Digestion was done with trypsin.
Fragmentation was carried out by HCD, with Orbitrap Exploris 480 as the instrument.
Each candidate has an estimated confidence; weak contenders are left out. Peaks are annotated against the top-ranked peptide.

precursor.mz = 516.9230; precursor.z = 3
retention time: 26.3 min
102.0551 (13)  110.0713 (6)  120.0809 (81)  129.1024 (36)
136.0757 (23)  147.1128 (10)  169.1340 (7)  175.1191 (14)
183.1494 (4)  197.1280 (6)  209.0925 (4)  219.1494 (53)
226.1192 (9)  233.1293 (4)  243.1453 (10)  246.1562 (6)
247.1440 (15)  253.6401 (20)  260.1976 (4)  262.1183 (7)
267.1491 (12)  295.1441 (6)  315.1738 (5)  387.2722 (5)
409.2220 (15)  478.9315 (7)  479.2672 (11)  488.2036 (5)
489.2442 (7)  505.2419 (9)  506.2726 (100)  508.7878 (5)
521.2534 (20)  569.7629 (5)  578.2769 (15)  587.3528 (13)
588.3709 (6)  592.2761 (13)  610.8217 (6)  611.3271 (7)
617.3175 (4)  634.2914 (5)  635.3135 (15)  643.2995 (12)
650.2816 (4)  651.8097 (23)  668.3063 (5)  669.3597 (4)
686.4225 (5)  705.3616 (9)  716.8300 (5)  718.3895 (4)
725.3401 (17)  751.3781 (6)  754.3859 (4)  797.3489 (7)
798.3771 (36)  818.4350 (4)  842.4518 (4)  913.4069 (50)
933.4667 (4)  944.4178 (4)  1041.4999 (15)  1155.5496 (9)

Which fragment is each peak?
175.1191,y1
246.1562,y2
409.2220,y3
506.2726,y4
253.6401,y4 2+
635.3135,y5
798.3771,y6
913.4069,y7
1041.4999,y8
521.2534,y8 2+
1155.5496,y9
578.2769,y9 2+
651.8097,y10 2+
725.3401,y11 2+
247.1440,b2
751.3781,b6
489.2442,y4-NH3
569.7629,y9-NH3 2+
716.8300,y11-NH3 2+
643.2995,b10-H2O 2+
219.1494,a2
243.1453,internal NK
262.1183,internal FN
267.1491,internal FF-CO
295.1441,internal FF
505.2419,internal FNKD
102.0551,imm(E)
120.0809,imm(F)
136.0757,imm(Y)

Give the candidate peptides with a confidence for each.
VFFNKDYEPYAR, probability 0.99

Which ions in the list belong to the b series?
b2 and b6.

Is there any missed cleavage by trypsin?
1 (after K5).

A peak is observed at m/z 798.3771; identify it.
At m/z 798.3771 the ion is y6, which denotes the last 6 residues (YEPYAR), charge 1+.